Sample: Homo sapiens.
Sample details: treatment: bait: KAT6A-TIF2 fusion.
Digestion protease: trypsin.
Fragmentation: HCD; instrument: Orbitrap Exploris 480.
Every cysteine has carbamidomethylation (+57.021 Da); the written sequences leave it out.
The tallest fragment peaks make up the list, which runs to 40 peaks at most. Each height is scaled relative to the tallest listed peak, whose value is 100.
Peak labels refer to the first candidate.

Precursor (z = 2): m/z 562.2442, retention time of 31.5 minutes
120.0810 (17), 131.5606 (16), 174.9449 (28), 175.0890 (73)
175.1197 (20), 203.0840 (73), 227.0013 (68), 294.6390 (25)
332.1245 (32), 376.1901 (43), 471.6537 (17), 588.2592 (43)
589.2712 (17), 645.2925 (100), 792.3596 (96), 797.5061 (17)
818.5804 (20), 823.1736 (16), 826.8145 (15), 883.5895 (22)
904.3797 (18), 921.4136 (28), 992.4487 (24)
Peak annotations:
175.12 → y1 +R
376.19 → y4 +SGG
294.64 → y6++ +PD
645.29 → y7 +G
792.36 → y8 +F
921.41 → y9 +E
992.45 → y10 +A
203.08 → b2 +MA
332.12 → b3 +E
904.38 → y9-NH3
175.09 → a2
120.08 → imm F
Peptide matches:
1) MAEFGPDSGGR | 99%
Modified residues: none
Calculated mass: 1122.4764 Da
Error: -2.3 ppm
Cleavages seen: 7 of 10
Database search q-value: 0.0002
Protein match: YEATS domain-containing protein 4 (YEATS4, O95619)
Protein's organism: Homo sapiens
Order not fixed by the main ion series: P6-D7, S8-G10